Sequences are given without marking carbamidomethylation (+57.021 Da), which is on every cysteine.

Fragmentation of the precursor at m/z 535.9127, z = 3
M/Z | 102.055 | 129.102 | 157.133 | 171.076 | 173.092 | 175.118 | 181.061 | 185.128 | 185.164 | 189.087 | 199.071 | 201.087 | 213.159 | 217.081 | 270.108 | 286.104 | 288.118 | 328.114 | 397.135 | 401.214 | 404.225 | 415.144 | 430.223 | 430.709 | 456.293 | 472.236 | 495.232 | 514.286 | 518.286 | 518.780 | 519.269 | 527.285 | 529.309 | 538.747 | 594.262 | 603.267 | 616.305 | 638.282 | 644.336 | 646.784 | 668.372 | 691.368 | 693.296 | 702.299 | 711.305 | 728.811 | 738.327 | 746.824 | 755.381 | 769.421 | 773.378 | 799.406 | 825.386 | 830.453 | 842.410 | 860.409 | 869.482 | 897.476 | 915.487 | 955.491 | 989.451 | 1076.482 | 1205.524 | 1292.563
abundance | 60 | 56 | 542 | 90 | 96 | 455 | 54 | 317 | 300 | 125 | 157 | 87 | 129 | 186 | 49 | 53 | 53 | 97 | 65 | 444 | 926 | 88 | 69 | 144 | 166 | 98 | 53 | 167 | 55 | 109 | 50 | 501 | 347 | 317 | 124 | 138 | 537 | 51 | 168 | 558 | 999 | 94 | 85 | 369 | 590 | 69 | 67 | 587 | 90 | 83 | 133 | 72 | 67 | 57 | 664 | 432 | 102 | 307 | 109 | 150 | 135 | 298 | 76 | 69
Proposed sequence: LAESESESEDKPER, 0.99
PTMs: none | Theoretical neutral mass: 1604.7166 Da | Protein match: Saccharopine dehydrogenase NADP binding domain-containing protein (KIW84_074118, A0A9D4VRV3) | Stretches of unproven order: S4-E5, P12-E13
Annotated peaks:
mz,ion
102.055,E immonium
157.133,a2+
173.092,AE-CO internal
175.118,y1+
185.128,b2+
189.087,ES-CO internal
199.071,ES-H2O internal
201.087,AE internal
217.081,ES internal
270.108,AES-H2O internal
288.118,AES internal
401.214,y3+
430.709,y7++
495.232,y8++
529.309,y4+
538.747,y9++
594.262,b11-H2O++
603.267,b11++
644.336,y5+
646.784,y11++
702.299,y12-H2O++
711.305,y12++
746.824,y13++
773.378,y6+
860.409,y7+
989.451,y8+
1076.482,y9+
1205.524,b11+
1292.563,y11+
Another precursor seems to contribute: VLSRPDTQR/2 at m/z 536.30, with b2+ 213.159, y3+ 404.225, b4+ 456.293, y5+ 616.305, b6+ 668.372, b7+ 769.421, b8+ 897.476

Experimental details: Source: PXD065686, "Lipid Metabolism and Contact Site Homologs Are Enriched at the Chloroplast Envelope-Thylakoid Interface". Taxonomy: Lathyrus oleraceus. Recorded for this sample: material: chloroplast membrane fraction; extract: sucrose gradient membrane fraction, in-gel tryptic digest. Digest: trypsin. MS/MS acquired on Orbitrap Eclipse.